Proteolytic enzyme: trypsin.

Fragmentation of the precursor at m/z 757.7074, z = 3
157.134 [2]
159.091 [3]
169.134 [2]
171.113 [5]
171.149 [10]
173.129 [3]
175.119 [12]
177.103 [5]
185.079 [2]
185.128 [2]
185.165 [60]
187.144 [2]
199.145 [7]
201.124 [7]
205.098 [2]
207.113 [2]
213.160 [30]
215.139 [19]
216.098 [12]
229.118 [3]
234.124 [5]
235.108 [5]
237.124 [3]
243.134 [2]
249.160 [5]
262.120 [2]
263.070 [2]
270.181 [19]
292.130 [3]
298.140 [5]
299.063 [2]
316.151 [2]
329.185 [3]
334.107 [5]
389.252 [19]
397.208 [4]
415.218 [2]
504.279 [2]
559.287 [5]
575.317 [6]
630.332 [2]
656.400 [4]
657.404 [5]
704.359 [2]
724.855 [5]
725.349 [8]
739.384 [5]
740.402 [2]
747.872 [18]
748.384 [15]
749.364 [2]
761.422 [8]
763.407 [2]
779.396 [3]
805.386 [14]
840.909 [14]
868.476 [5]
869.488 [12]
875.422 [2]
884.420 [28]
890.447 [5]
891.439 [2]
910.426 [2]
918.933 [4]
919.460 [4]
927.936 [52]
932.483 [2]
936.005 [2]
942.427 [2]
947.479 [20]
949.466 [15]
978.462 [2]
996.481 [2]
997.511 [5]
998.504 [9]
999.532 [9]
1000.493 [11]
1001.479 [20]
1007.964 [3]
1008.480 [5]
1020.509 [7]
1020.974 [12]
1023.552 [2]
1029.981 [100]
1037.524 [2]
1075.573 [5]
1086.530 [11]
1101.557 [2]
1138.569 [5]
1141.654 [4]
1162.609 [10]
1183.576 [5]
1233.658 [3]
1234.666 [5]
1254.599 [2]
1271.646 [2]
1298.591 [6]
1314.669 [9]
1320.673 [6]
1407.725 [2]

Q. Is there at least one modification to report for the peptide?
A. No.

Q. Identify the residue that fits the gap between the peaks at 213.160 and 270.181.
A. The distance between the peaks is 57.021, which fits the residue mass of glycine (G), 57.021.

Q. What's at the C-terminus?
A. Arginine, R.

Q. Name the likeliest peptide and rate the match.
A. VLGFSSADSSSASKGESVADTIR, 99%

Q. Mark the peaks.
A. 175.119 = y1 | 389.252 = y3 | 575.317 = y5 | 761.422 = y7 | 890.447 = y8 | 947.479 = y9 | 1075.573 = y10 | 1162.609 = y11 | 1233.658 = y12 | 1320.673 = y13 | 1407.725 = y14 | 704.359 = y14(2+) | 747.872 = y15(2+) | 805.386 = y16(2+) | 840.909 = y17(2+) | 927.936 = y19(2+) | 1001.479 = y20(2+) | 1029.981 = y21(2+) | 1086.530 = y22(2+) | 213.160 = b2 | 270.181 = b3 | 504.279 = b5 | 884.420 = b19(2+) | 329.185 = y6-17(2+) | 918.933 = y19-18(2+) | 1020.974 = y21-18(2+) | 875.422 = b19-18(2+) | 185.165 = a2 | 171.113 = internal LG | 177.103 = internal GF-28 | 187.144 = internal TI-28 | 205.098 = internal GF | 207.113 = internal FS-28 | 215.139 = internal TI | 235.108 = internal FS | 292.130 = internal GFS | 298.140 = internal ESV-18 | 316.151 = internal ESV

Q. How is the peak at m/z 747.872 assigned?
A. That peak, m/z 747.872, is y15(2+): the last 15 residues (SSSASKGESVADTIR), charge 2+.

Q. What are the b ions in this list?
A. b2, b3, b5 and b19.

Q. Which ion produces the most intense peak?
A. It is y21(2+) at m/z 1029.981: the last 21 residues (GFSSADSSSASKGESVADTIR), charge 2+.